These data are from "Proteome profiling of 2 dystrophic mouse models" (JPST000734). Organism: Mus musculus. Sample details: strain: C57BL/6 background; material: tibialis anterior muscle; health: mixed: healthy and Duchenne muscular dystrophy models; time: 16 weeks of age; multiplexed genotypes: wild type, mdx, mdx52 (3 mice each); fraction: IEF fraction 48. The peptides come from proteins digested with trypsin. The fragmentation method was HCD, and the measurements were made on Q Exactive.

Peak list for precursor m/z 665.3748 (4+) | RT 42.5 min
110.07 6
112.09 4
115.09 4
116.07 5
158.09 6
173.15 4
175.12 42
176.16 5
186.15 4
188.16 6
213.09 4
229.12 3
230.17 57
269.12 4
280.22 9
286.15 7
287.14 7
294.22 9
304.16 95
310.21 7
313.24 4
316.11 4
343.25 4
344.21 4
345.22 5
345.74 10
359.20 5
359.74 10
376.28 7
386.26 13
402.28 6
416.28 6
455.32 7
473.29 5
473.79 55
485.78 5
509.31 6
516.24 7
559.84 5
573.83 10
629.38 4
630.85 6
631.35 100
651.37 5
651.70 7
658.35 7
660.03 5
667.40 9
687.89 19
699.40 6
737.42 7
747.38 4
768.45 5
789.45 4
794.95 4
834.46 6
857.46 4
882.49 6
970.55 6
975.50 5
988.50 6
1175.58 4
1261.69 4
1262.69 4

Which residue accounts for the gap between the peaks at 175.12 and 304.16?
Taking the difference yields 129.04, in agreement with glutamate (E), residue mass 129.04.

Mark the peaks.
| m/z | ion |
|---|---|
| 175.12 | y1 +R |
| 304.16 | y2 +E |
| 516.24 | y4 +PD |
| 970.55 | y6 +PK[TMT6plex] |
| 485.78 | y6++ |
| 699.40 | y10++ |
| 294.22 | b1++ +[TMT6plex]-K[TMT6plex] |
| 359.74 | b2++ +M |
| 416.28 | b3++ +L |
| 473.79 | b4++ +D |
| 509.31 | b5++ +A |
| 573.83 | b6++ +E |
| 1261.69 | b7 +D |
| 631.35 | b7++ |
| 687.89 | b8++ +I |
| 737.42 | b9++ +V |
| 158.09 | y1-NH3 |
| 286.15 | y2-H2O |
| 287.14 | y2-NH3 |
| 213.09 | int PD |
| 229.12 | int LD |
| 316.11 | int DAE |
| 455.32 | int PK[TMT6plex] |
| 667.40 | int PK[TMT6plex]PD |
| 112.09 | Imm-R-NH3 |
| 230.17 | cleaved tag |
| 1262.69 | b7 13C |

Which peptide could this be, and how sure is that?
[TMT6plex]-K[TMT6plex]MLDAEDIVNTPK[TMT6plex]PDER
ID confidence: 99%

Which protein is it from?
Alpha-actinin-2 (Actn2, Q9JI91), residues 227 to 243.

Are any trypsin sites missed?
It contains 1, located after K1.

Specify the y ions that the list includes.
y1, y2, y4, y6 and y10.

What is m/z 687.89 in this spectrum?
m/z 687.89: b8++, the first 8 residues (KMLDAEDI), charge 2+.